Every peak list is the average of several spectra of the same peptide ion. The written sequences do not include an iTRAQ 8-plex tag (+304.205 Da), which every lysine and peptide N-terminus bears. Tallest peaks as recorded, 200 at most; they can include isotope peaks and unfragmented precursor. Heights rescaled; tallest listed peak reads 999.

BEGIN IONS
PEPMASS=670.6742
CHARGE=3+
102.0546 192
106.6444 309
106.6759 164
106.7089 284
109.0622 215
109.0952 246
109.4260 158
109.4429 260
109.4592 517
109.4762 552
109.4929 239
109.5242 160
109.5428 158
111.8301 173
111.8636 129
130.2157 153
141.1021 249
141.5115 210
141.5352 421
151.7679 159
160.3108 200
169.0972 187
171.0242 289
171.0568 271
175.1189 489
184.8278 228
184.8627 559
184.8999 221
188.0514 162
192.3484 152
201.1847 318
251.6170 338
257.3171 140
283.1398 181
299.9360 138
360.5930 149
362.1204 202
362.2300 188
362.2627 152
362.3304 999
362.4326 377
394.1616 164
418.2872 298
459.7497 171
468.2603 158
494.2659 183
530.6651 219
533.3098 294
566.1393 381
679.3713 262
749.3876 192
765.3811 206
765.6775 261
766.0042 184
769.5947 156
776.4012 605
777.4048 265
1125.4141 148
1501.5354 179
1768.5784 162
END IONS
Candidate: LN(+0.98)TDESPATPGQYGVR, 90%
Modifications: deamidation on N2
Calculated monoisotopic mass: 2009.0009 Da
Protein match: Thioredoxin M1, chloroplastic (At1g03680, O48737)
Location: 130-145
Residues the ladder does not order: T3-D4, E5-T9, G11-Q12, Y13-V15
Ion assignments: immonium E 102.05, y1 175.12, b1 418.29, y4 494.27, b2 533.31, y6 679.37, b4 749.39, y7 776.40, y7 isotope 777.40

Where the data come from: The sample derives from Arabidopsis thaliana. How were the ions fragmented? By HCD.